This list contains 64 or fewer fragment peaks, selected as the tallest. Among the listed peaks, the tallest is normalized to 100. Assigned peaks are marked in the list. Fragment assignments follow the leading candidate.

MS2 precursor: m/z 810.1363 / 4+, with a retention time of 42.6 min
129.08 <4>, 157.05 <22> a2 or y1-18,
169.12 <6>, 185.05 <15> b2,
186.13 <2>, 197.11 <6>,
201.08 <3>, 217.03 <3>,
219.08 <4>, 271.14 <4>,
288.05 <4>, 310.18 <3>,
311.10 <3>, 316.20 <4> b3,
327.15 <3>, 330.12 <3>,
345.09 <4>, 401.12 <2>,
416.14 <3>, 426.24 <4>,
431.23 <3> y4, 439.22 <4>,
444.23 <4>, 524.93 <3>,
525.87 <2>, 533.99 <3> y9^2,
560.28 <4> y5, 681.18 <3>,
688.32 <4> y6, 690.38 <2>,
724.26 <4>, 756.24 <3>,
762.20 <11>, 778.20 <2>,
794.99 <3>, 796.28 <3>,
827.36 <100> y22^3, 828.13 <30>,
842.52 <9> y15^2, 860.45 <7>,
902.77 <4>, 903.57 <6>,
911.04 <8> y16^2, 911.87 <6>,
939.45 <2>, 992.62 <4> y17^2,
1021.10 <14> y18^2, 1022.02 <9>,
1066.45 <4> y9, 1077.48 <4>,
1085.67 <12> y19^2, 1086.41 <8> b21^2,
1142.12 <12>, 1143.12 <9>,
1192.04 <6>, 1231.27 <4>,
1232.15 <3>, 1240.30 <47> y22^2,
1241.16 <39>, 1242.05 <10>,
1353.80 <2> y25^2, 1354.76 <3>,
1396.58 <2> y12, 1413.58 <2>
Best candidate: AIMSEAGVPVIEGYHGDDQSDQHLKEQAGR, 99%
Modifications: none; Theoretical neutral mass: 3236.5157 Da; Error: +0.1 ppm; Intensity explained: 50%; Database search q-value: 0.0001; Measured neutral mass: 3236.516 Da; Residues the ladder does not order: A1-I2, S4-E5, A6-V8, P9-I11, G16-D18, Q19-D21, Q22-L24, Q27-R30

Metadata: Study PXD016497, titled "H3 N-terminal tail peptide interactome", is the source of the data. The sample derives from Xenopus laevis. Experimental condition: material: egg extract; extract: biotinylated H3.3 N-terminal tail peptide pull-down, streptavidin beads. Peptides were produced with trypsin as the protease. For these measurements the instrument was Orbitrap Fusion and fragmentation was done by HCD. Fragments were measured at unit resolution, so match them within 0.5 m/z.